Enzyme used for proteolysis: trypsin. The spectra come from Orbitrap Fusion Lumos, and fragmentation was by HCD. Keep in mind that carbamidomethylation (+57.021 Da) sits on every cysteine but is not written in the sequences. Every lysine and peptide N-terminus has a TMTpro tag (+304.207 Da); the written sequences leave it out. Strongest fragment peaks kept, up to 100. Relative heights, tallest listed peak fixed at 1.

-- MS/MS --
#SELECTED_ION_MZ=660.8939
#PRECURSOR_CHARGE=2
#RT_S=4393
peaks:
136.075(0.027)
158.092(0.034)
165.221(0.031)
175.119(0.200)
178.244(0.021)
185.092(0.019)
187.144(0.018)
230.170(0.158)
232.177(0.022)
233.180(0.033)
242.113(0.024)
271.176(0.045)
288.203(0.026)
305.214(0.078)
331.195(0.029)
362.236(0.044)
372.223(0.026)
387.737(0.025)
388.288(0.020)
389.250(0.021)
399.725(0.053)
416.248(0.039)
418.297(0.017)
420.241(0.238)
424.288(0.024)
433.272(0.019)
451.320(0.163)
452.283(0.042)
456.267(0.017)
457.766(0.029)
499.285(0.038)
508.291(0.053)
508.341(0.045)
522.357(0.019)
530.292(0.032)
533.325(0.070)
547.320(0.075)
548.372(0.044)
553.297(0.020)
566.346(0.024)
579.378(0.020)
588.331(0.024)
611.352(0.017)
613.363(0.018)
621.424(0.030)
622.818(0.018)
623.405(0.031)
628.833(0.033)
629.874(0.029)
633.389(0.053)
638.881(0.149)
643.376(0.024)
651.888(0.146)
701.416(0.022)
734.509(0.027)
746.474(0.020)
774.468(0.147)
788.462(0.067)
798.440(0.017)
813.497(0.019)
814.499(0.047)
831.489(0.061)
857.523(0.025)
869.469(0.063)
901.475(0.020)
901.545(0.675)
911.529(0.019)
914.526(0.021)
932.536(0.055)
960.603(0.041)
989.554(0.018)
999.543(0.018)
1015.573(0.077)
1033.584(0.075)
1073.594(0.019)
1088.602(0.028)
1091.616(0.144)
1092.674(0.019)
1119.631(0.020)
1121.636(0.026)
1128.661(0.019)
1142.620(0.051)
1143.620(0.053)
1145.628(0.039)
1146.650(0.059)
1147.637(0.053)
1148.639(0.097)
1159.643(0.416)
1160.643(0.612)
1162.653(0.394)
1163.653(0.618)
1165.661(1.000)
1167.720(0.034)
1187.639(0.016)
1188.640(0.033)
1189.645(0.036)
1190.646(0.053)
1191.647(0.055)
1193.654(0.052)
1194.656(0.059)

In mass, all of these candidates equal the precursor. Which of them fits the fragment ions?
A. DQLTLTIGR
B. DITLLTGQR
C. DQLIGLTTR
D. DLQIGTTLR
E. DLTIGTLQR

Option D.

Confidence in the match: very strong, 99%
Ion assignments:
901.545 y8
420.241 b1
175.119 y1
774.468 b4
651.888 p-H2O^2
305.214 whole tag
1015.573 b7-H2O
1033.584 b7
547.320 y5
533.325 b2
788.462 y7
831.489 b5
932.536 b6
633.389 a3
271.176 y2-NH3
158.092 y1-NH3
530.292 y5-NH3
372.223 y3-NH3
288.203 y2
643.376 b3-H2O
389.250 y3
914.526 b6-H2O
746.474 a4
1128.661 b8-H2O